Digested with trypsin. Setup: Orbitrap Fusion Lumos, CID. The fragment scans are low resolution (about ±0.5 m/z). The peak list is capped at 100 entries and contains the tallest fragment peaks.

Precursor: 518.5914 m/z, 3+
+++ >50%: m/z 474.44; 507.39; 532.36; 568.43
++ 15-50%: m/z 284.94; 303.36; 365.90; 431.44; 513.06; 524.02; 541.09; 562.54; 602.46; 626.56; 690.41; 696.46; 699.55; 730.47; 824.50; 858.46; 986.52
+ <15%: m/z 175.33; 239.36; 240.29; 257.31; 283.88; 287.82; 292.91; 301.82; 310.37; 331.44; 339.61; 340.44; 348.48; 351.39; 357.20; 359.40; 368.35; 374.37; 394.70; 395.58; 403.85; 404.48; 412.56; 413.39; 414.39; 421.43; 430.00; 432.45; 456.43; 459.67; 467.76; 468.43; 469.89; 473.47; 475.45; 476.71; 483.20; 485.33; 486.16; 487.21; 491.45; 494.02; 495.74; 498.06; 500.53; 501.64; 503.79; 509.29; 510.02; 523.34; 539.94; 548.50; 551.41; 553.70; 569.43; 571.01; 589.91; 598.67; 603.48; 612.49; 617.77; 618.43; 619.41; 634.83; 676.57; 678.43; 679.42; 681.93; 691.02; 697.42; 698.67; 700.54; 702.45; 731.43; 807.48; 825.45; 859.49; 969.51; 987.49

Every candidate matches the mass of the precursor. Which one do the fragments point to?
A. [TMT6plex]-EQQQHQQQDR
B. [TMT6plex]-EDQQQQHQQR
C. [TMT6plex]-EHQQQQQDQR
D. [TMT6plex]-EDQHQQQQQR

Answer: B

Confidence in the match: 0.99
Ions assigned:
y1	175.33
y4++	284.94
y2	303.36
b1	359.40
b5++	430.00
y3	431.44
y3 M+1	432.45
b2	474.44
b2 M+1	475.45
precursor-H2O+++	513.06
y8++	541.09
b7++	562.54
y4	568.43
y4 M+1	569.43
b3	602.46
b3 M+1	603.48
b8++	626.56
b9++	690.41
y5	696.46
y5 M+1	697.42
b4	730.47
b4 M+1	731.43
y6	824.50
y6 M+1	825.45
b5	858.46
b5 M+1	859.49
b6	986.52
b6 M+1	987.49